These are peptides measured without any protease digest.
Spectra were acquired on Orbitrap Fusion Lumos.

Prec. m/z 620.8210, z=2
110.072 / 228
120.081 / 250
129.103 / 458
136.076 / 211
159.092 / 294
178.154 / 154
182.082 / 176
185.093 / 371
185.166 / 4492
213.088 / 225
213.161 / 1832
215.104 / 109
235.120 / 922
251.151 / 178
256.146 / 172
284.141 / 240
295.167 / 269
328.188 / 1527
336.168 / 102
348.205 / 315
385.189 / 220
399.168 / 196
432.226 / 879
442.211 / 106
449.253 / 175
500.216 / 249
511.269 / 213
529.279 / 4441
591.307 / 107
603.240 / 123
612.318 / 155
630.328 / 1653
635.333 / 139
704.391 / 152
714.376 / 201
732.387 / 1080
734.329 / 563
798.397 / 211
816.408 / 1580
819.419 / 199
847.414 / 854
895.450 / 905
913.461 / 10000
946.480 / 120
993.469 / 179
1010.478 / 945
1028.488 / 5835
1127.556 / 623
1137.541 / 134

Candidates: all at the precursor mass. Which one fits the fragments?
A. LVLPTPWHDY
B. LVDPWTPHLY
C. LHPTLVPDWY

The answer is LVDPWTPHLY, option B.

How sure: 99%
Marked peaks: 182.082 -> y1; 295.167 -> y2; 432.226 -> y3; 529.279 -> y4; 630.328 -> y5; 816.408 -> y6; 913.461 -> y7; 1028.488 -> y8; 1127.556 -> y9; 213.161 -> b2; 328.188 -> b3; 946.480 -> b8; 511.269 -> y4-H2O; 798.397 -> y6-H2O; 895.450 -> y7-H2O; 1010.478 -> y8-H2O; 185.166 -> a2; 185.093 -> int(DP-CO); 213.088 -> int(DP); 215.104 -> int(VD); 235.120 -> int(PH); 251.151 -> int(HL); 256.146 -> int(PW-CO); 284.141 -> int(PW); 336.168 -> int(TPH); 348.205 -> int(PHL); 385.189 -> int(PWT); 399.168 -> int(DPW); 449.253 -> int(TPHL); 500.216 -> int(DPWT); 732.387 -> int(PWTPHL); 110.072 -> imm H; 136.076 -> imm Y; 159.092 -> imm W